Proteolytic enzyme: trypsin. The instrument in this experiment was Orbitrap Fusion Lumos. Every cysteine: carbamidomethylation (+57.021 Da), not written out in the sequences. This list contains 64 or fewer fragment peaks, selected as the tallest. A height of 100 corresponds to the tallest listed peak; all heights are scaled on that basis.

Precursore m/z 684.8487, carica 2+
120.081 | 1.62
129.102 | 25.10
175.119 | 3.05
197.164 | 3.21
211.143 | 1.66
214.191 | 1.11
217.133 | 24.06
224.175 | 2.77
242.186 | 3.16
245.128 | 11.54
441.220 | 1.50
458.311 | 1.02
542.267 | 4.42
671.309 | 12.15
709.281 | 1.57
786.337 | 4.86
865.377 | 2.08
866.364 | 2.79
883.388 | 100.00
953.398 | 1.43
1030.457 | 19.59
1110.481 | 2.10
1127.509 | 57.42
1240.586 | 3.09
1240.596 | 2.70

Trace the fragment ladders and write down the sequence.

Precursor: m/z 684.8487; charge: 2+; neutral mass: 1367.683 Da.

With water plus a proton (19.018) as the starting point, the y ladder from the C-terminus reads:
y1 175.119: +156.101 = R
y3 441.220: +266.101 = a gap consistent with E + H
y4 542.267: +101.047 = T
y5 671.309: +129.042 = E
y6 786.337: +115.028 = D
y7 883.388: +97.051 = P
y8 1030.457: +147.069 = F
y9 1127.509: +97.052 = P
y10 1240.596: +113.087 = L/I
Subtracting the last y ion from MH+: 128.09 = K

These singly charged ions give only part of the sequence: KLPFPDET<gap 266.101>R. Leu and Ile weigh the same, so both are written L.

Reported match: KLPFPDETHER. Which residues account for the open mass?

HE accounts for the 266.101 gap (calc. 266.102).
Total: 1367.683 Da calculated, 1367.683 Da from the precursor.

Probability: 99%
Marked peaks: 883.388 is y7, 1127.509 is y9, 217.133 is int. PF-28, 1030.457 is y8, 671.309 is y5, 245.128 is int. PF, 786.337 is y6, 542.267 is y4, 242.186 is b2, 175.119 is y1, 866.364 is y7-17, 224.175 is b2-18, 1240.596 is y10, 1110.481 is y9-17, 865.377 is y7-18, 211.143 is int. LP, 120.081 is imm F, 709.281 is int. PDETHE, 441.220 is y3, 214.191 is a2